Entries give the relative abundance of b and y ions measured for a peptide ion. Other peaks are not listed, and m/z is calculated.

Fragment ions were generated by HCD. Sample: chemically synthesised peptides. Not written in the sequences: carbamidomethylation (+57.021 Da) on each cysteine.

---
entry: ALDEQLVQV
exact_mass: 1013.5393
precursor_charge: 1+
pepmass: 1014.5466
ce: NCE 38
peak_list:
  118.086: 0.03  # y1
  185.128: 0.62  # b2
  246.145: 0.10  # y2
  300.155: 1.00  # b3
  345.213: 0.01  # y3
  429.198: 0.49  # b4
  557.257: 0.35  # b5
  670.341: 0.13  # b6

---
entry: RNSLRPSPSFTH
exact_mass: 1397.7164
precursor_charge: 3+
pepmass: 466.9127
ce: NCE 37
peak_list:
  156.077: 1.00  # y1
  257.124: 0.11  # y2
  271.151: 0.02  # b2
  314.188: 0.08  # b5++
  358.183: 0.06  # b3
  404.193: 0.02  # y3
  406.230: 0.09  # b7++
  471.267: 0.07  # b4
  498.273: 0.25  # b9++
  571.807: 0.12  # b10++
  588.278: 0.03  # y5
  622.331: 0.13  # b11++
  772.362: 0.02  # y7

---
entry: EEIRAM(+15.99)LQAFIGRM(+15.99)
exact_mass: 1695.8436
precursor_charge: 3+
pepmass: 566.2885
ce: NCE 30
peak_list:
  166.053: 0.03  # y1
  246.634: 0.05  # y4++
  259.092: 0.09  # b2
  320.168: 0.09  # y5++
  373.679: 0.04  # b6++
  379.176: 0.57  # y3
  430.221: 0.06  # b7++
  492.260: 0.68  # y4
  494.250: 0.12  # b8++
  529.769: 0.09  # b9++
  639.328: 0.75  # y5
  663.344: 0.07  # y11++
  710.365: 1.00  # y6
  719.887: 0.14  # y12++
  746.350: 0.21  # b6
  838.424: 0.13  # y7
  859.434: 0.21  # b7
  951.508: 0.05  # y8
  987.493: 0.05  # b8
  1058.530: 0.11  # b9

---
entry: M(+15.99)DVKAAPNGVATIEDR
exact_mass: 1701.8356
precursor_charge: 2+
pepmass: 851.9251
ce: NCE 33
peak_list:
  175.119: 0.21  # y1
  263.070: 0.27  # b2
  290.146: 0.07  # y2
  362.138: 0.28  # b3
  419.188: 0.03  # y3
  532.273: 0.04  # y4
  561.270: 0.07  # b5
  632.307: 0.08  # b6
  633.320: 0.04  # y5
  671.360: 0.07  # y13++
  704.357: 0.07  # y6
  720.894: 0.06  # y14++
  843.403: 0.04  # b8
  860.447: 0.06  # y8
  1071.543: 1.00  # y10
  1142.580: 0.39  # y11
  1213.617: 0.49  # y12
  1341.712: 0.16  # y13

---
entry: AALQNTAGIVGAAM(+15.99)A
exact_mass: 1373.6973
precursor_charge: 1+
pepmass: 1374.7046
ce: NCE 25
peak_list:
  308.127: 0.02  # y3
  436.186: 0.07  # y5
  498.267: 0.02  # b5
  535.254: 0.25  # y6
  599.315: 0.08  # b6
  648.339: 0.08  # y7
  670.352: 0.11  # b7
  705.360: 0.39  # y8
  727.373: 0.14  # b8
  776.397: 0.19  # y9
  840.457: 0.68  # b9
  877.445: 0.12  # y10
  939.526: 1.00  # b10
  991.488: 0.11  # y11
  996.547: 0.18  # b11
  1067.584: 0.45  # b12
  1119.546: 0.08  # y12
  1138.621: 0.37  # b13
  1232.630: 0.07  # y13
  1285.657: 0.27  # b14

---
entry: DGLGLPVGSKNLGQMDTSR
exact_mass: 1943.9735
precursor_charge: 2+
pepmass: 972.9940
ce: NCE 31
peak_list:
  175.119: 0.12  # y1
  262.151: 0.03  # y2
  286.140: 0.17  # b3
  343.161: 0.55  # b4
  363.199: 0.23  # y3
  456.245: 0.10  # b5
  478.226: 0.04  # y4
  553.298: 0.02  # b6
  609.266: 0.05  # y5
  647.314: 0.11  # y12++
  696.849: 0.03  # y13++
  745.375: 1.00  # y14++
  794.346: 0.16  # y7
  801.917: 0.06  # y15++
  830.428: 0.08  # y16++
  907.430: 0.12  # y8
  915.481: 0.09  # y18++
  1021.473: 0.21  # y9
  1149.568: 0.09  # y10
  1151.642: 0.02  # b12
  1236.600: 0.09  # y11
  1293.622: 0.29  # y12
  1392.690: 0.08  # y13
  1489.743: 0.78  # y14
  1582.789: 0.02  # b16

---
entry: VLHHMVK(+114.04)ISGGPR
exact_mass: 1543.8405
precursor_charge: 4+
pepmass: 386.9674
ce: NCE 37
peak_list:
  136.589: 0.01  # y2++
  175.119: 0.16  # y1
  213.160: 0.02  # b2
  272.172: 0.10  # y2
  329.193: 0.12  # y3
  350.219: 0.09  # b3
  386.215: 0.53  # y4
  387.218: 0.10  # b9+++
  473.247: 1.00  # y5
  487.278: 0.08  # b4
  586.331: 0.35  # y6
  618.318: 0.18  # b5
  717.386: 0.05  # b6
  828.469: 0.03  # y7
  927.537: 0.02  # y8

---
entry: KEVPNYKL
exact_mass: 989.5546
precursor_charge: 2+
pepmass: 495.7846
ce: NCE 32
peak_list:
  132.102: 0.22  # y1
  258.145: 0.14  # b2
  260.197: 0.47  # y2
  357.213: 0.83  # b3
  568.309: 0.33  # b5
  634.356: 1.00  # y5
  731.372: 0.56  # b6
  733.424: 0.36  # y6
  862.467: 0.19  # y7